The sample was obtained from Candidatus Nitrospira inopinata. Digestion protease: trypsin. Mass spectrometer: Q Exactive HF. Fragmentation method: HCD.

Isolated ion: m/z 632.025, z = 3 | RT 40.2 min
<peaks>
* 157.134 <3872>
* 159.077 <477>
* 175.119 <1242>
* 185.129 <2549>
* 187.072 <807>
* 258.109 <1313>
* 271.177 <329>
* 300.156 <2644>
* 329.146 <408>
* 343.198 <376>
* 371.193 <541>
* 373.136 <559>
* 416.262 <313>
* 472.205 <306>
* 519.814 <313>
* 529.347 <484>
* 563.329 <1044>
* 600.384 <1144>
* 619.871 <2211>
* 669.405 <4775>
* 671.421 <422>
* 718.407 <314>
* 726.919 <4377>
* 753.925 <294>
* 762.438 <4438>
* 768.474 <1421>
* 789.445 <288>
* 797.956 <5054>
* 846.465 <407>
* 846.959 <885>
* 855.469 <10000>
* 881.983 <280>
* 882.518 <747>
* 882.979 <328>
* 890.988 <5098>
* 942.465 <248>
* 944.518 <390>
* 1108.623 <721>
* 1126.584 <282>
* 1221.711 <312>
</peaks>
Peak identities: 157.13: a2 | 159.08: int. AD-CO | 175.12: y1 | 185.13: b2 | 187.07: int. AD | 258.11: int. ADA | 271.18: y2-NH3 | 300.16: b3 | 329.15: int. ADAA | 343.20: a4 | 371.19: b4 | 373.14: int. DAAD | 416.26: y3 | 519.81: y9(2+) | 529.35: y4 | 563.33: y10(2+) | 600.38: y5 | 619.87: y11(2+) | 669.41: y12(2+) | 671.42: y6 | 718.41: y13-NH3(2+) | 726.92: y13(2+) | 753.93: y14-NH3(2+) | 762.44: y14(2+) | 768.47: y7 | 789.45: y15-NH3(2+) | 797.96: y15(2+) | 846.47: y16-H2O(2+) | 846.96: y16-NH3(2+) | 855.47: y16(2+) | 881.98: y17-H2O(2+) | 882.52: y8 | 890.99: y17(2+) | 1108.62: y10-NH3 | 1126.58: b11 | 1221.71: y11-NH3
Assignment: LADAADVISRNPAALQLR - 0.99
Modified residues: none
Theoretical neutral mass: 1893.0432 Da
Backbone bonds with an ion: 16 of 17
Taxon: Candidatus Nitrospira
Observed mass: 1893.053 Da
Stretches of unproven order: Q16-L17